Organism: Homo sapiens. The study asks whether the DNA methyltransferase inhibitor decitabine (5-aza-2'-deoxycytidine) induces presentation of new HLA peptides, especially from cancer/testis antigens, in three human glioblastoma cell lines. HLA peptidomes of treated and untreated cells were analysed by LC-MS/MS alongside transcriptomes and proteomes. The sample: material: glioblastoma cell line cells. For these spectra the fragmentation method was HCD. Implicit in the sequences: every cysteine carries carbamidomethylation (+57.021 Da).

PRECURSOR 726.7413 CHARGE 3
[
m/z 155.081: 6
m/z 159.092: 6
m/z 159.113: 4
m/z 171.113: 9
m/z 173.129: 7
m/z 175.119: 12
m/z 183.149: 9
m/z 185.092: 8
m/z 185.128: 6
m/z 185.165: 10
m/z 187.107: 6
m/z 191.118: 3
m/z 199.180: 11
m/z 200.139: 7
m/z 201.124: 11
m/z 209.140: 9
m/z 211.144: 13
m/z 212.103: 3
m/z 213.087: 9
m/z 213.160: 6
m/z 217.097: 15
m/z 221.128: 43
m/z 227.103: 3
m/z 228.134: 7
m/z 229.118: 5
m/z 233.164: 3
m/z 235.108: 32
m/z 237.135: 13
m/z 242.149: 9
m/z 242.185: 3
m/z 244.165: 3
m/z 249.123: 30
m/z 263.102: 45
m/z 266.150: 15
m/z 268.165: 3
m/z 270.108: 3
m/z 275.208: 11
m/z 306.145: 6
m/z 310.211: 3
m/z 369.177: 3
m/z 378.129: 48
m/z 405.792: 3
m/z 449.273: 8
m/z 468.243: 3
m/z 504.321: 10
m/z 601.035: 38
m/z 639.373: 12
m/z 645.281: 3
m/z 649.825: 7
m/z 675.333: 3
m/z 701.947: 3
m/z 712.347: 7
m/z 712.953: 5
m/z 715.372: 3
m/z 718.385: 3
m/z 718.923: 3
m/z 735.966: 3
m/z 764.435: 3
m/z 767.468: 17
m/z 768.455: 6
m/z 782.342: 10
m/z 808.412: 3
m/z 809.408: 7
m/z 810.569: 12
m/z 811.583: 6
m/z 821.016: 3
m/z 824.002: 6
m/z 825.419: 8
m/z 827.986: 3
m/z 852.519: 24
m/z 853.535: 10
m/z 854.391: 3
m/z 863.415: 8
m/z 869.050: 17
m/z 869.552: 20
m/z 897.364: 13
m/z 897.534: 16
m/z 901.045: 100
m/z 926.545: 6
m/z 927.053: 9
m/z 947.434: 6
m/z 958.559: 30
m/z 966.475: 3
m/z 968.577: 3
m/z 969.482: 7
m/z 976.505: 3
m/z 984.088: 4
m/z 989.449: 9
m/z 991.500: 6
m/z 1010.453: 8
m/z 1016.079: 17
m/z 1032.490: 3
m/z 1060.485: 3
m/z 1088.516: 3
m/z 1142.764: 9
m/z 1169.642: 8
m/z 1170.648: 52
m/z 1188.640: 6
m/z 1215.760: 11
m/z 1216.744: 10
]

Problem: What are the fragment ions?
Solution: 275.208: y2; 405.792: y7++; 1142.764: y10; 701.947: y12++; 767.468: y13++; 824.002: y14++; 852.519: y15++; 901.045: y16++; 601.035: y16+++; 958.559: y17++; 639.373: y17+++; 1016.079: y18++; 263.102: b2; 378.129: b3; 645.281: b6; 869.050: y16-CH4SO++; 235.108: a2; 268.165: int PGL; 270.108: int DPG; 310.211: int PLV; 869.552: y16-CH4SO++ isotope

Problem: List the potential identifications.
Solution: FDDPGLMLM[+15.9949]GFKPLVLLKK
Est. probability: 0.95